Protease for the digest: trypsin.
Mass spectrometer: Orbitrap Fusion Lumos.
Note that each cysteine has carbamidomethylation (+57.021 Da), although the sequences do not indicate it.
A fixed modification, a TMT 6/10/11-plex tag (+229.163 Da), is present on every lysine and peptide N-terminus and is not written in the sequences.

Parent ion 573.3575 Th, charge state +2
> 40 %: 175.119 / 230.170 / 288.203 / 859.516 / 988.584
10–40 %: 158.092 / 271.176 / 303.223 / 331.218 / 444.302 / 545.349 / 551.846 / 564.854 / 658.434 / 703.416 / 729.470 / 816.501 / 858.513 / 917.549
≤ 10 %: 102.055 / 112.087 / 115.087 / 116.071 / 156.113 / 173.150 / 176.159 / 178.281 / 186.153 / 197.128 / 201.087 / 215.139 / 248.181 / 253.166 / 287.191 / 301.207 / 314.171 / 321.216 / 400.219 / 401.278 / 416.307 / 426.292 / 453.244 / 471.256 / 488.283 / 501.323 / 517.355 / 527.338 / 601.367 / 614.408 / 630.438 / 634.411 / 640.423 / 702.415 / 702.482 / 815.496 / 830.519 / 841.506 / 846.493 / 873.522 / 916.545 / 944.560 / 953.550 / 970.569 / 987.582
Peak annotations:
m/z 288.203: y2
m/z 175.119: y1
m/z 230.170: tag ion
m/z 545.349: b3
m/z 331.218: b1
m/z 858.513: b6
m/z 729.470: b5
m/z 658.434: b4
m/z 444.302: b2
m/z 271.176: y2-NH3
m/z 158.092: y1-NH3
m/z 303.223: a1
m/z 527.338: b3-H2O
m/z 815.496: y7
m/z 702.415: y6
m/z 640.423: b4-H2O
m/z 215.139: IT internal
m/z 416.307: a2
m/z 201.087: AE internal
m/z 488.283: y4
m/z 197.128: IT-H2O internal
m/z 314.171: IAE internal
m/z 112.087: imm(R-NH3)
m/z 471.256: y4-NH3
m/z 630.438: a4
m/z 830.519: a6
m/z 400.219: y3-NH3
m/z 517.355: a3
m/z 102.055: imm(E)
m/z 601.367: y5
m/z 426.292: b2-H2O
Hits:
- TITIAELR, 98%
Elemental formula: C48[13C]4H93N12[15N]O15
Calculated mass: 1144.7019 Da
Error: -1.2 ppm
Bond coverage: 7 of 7
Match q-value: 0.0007
Order not shown by the fragments: none